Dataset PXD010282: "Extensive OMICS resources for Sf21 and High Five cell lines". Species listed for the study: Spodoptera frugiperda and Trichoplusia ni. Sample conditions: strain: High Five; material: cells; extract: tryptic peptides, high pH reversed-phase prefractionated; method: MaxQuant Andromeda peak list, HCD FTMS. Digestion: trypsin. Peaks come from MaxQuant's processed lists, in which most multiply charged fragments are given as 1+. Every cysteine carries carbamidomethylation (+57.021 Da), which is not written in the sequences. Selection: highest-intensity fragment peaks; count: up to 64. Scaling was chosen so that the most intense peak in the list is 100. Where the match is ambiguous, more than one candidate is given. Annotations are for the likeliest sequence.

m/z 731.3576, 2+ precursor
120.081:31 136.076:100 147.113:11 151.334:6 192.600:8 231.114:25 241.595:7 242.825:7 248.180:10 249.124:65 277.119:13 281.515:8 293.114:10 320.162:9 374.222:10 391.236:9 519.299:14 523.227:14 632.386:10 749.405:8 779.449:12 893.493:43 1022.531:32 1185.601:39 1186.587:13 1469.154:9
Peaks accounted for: y(1) (147.11) | y(3) (391.24) | y(4) (519.30) | y(5) (632.39) | y(6) (779.45) | y(7) (893.49) | y(8) (1022.53) | y(9) (1185.60) | b(2) (277.12) | a(2) (249.12) | internal-YE (293.11) | imm(F) (120.08) | imm(Y) (136.08)
Match: EFYENFLQMLK (confident, 99%)
Chemical formula: C69H100N14O19S; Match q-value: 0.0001; Order not fixed by the main ion series: E1-F2, M9-L10